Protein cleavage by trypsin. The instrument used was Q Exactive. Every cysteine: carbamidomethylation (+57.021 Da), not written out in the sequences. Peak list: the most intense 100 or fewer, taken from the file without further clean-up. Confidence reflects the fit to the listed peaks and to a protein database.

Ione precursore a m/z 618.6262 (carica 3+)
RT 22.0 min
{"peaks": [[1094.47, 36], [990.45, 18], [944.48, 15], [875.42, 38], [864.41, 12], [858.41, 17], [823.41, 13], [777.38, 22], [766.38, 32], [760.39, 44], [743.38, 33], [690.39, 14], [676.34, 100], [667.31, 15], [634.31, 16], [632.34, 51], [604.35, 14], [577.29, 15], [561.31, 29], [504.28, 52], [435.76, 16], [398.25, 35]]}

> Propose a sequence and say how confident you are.
RGLAYDTSDDQQDITR
Confidence: high, 99%
Next best: none found

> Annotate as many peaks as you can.
- b4+, 398.25
- y4+, 504.28
- b5+, 561.31
- y5+, 632.34
- b6+, 676.34
- y6-NH3+, 743.38
- y6+, 760.39
- b7+, 777.38
- y7-NH3+, 858.41
- b8+, 864.41
- y7+, 875.42
- y8+, 990.45
- b10+, 1094.47

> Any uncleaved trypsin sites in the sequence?
1 found, after R1.

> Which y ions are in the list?
y4, y5, y6, y7 and y8.

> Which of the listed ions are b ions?
b4, b5, b6, b7, b8 and b10.

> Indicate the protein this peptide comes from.
Ribulose bisphosphate carboxylase/oxygenase activase, chloroplastic (RCA, P10896), residues 72 to 87 (shared; other genes: 1).